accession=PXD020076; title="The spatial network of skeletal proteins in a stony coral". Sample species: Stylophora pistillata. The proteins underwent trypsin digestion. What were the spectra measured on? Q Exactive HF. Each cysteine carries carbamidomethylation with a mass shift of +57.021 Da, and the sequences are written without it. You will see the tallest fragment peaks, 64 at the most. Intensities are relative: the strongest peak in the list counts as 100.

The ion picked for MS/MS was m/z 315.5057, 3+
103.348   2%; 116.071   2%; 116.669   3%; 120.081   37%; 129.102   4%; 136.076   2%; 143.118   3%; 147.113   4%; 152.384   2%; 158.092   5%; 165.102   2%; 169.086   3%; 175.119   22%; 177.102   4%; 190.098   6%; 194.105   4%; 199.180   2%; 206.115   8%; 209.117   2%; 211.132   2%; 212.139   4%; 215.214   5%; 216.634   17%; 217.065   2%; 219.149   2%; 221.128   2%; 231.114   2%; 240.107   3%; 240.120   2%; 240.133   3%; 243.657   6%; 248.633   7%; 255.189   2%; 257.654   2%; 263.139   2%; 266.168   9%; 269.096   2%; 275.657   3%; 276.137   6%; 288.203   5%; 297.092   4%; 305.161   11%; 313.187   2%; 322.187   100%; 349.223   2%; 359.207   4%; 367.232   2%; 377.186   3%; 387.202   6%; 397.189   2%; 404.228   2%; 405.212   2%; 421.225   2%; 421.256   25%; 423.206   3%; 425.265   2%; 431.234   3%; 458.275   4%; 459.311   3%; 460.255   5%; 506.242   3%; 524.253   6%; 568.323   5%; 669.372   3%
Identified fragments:
175.119  y1 +R
322.187  y2 +F
421.256  y3 +V
211.132  y3(2+)
568.323  y4 +F
669.372  y5 +T
276.137  b2 +M[Oxidation]K
377.186  b3 +T
524.253  b4 +F
158.092  y1-NH3
305.161  y2-NH3
404.228  y3-NH3
212.139  b2-CH4SO
313.187  b3-CH4SO
460.255  b4-CH4SO
506.242  b4-H2O
120.081  immonium F
Best candidate: M[Oxidation]KTFVFR (confidence 99%)
Mods: oxidation on M1 | Error: +0.3 ppm | Matched intensity: 58% | Bonds covered: 5 of 6 | Protein: Uncharacterized protein (AWC38_SpisGene4292, A0A2B4SPA7) | Species: Stylophora pistillata | Measured neutral mass: 943.495 Da | Residues whose order the peaks leave open: M1-K2